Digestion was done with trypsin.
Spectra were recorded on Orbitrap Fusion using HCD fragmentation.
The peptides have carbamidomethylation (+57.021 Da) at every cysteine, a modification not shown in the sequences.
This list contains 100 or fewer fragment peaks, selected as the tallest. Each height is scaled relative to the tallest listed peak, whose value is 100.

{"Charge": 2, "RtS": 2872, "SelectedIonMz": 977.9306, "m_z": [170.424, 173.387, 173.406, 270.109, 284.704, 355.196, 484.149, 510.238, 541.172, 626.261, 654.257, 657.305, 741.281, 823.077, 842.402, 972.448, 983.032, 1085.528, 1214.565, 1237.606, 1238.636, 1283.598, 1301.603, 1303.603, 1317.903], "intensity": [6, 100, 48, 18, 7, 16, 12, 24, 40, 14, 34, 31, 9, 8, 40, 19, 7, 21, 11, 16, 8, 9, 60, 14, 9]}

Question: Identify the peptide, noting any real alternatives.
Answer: {"CQ[-17.0265]PDGISELESVFSTM[+15.9949]R": 0.90}

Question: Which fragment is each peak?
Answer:
- 1301.603: y11
- 541.172: b5
- 842.402: y15^2
- 654.257: b6
- 657.305: y5
- 510.238: y4
- 1085.528: y9
- 972.448: y8
- 270.109: int PDG
- 1237.606: y11-64
- 626.261: a6
- 484.149: b4
- 1214.565: y10
- 741.281: b7
- 1283.598: y11-18

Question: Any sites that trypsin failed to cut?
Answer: None were missed.

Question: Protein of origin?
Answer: NAD-specific glutamate dehydrogenase (gdhB, A0A0D8FYP6), residues 96 to 112.